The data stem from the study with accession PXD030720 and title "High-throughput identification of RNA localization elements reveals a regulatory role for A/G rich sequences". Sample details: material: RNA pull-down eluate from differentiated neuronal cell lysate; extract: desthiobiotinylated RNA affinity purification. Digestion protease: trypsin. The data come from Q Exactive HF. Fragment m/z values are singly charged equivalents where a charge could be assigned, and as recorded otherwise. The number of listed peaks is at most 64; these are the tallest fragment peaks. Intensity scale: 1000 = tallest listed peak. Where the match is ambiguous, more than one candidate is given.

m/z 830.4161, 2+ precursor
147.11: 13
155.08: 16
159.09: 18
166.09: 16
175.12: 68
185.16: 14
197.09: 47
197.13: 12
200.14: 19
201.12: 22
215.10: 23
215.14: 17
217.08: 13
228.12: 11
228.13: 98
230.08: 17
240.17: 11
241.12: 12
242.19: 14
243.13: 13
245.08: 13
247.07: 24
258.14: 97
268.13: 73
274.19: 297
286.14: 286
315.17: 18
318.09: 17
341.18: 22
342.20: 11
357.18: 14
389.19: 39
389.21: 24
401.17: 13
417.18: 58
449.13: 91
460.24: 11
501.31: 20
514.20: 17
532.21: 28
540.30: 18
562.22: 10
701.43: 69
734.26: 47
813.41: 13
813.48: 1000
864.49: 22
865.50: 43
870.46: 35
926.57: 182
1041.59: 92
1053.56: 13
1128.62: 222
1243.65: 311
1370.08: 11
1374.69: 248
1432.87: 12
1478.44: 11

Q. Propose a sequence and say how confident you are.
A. N[Deamidated]GIMDSDIPTLLDVR
Match confidence: 95%

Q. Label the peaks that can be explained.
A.
175.12: y1
197.13: internal-TL-H2O
215.10: internal-DV
215.14: internal-TL
247.07: internal-MD
258.14: a3
268.13: b3-H2O
274.19: y2
286.14: b3
318.09: internal-DSD
342.20: internal-LLD
389.19: a4
389.21: y3
417.18: b4
449.13: internal-MDSD
514.20: b5-H2O
532.21: b5
540.30: internal-PTLLD
734.26: b7
813.48: y7
926.57: y8
1041.59: y9
1128.62: y10
1243.65: y11
1374.69: y12